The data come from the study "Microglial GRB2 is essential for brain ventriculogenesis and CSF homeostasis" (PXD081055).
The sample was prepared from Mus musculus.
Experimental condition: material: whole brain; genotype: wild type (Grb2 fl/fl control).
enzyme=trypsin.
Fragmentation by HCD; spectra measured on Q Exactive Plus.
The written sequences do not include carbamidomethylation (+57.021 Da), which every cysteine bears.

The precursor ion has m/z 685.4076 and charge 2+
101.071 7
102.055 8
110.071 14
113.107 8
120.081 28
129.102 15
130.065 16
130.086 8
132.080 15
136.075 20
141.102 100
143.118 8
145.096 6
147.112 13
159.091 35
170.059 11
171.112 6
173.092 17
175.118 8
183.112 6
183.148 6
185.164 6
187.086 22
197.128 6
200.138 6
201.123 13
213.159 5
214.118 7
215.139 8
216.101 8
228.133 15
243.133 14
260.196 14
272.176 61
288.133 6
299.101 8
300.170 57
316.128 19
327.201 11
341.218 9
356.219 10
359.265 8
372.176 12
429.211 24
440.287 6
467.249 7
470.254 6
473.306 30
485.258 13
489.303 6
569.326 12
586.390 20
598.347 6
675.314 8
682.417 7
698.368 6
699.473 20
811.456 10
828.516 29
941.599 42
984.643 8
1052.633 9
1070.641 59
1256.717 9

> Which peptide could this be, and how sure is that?
IWELELINVLK - confident, 99%

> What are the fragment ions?
imm. E: 102.055
y1-H2O: 129.102
y1-NH3: 130.086
y1: 147.112
imm. W: 159.091
int. VL-CO: 185.164
int. IN-CO: 200.138
int. VL: 213.159
int. NV: 214.118
int. EL-CO: 215.139
int. IN: 228.133
int. EL: 243.133
y2: 260.196
a2: 272.176
int. WE-CO: 288.133
b2: 300.170
int. WE: 316.128
int. INV: 327.201
int. LIN: 341.218
int. LEL: 356.219
y3: 359.265
int. ELE: 372.176
b3: 429.211
int. LINV: 440.287
y4: 473.306
int. ELEL: 485.258
y5: 586.390
y6: 699.473
y7: 828.516
y8: 941.599
y9-H2O: 1052.633
y9: 1070.641
y10: 1256.717

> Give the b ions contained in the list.
b2 and b3.

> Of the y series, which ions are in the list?
y1, y2, y3, y4, y5, y6, y7, y8, y9 and y10.